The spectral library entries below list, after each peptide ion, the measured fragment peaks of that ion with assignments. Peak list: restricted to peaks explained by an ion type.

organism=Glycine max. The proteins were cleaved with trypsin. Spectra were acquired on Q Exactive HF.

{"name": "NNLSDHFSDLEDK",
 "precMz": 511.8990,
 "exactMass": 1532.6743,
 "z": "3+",
 "peak_list": [[110.0716, 0.92, "imm. H"], [120.0809, 0.81, "imm. F"], [129.1022, 1.00, "y1-18"], [130.0863, 0.55, "y1-17"], [147.1128, 0.74, "y1"], [212.0668, 0.27, "b2-17"], [229.0943, 0.22, "b2"], [262.1397, 0.55, "y2"], [322.1132, 0.05, "int SDH-18"], [340.1232, 0.17, "int SDH"], [342.1762, 0.05, "b3"], [373.1721, 0.16, "y3-18"], [487.1900, 0.10, "int SDHF"], [504.2637, 0.14, "y4"], [619.2919, 0.08, "y5"], [706.3228, 0.26, "y6"], [853.3933, 0.23, "y7"]]}
Confidence in the match: high, 99%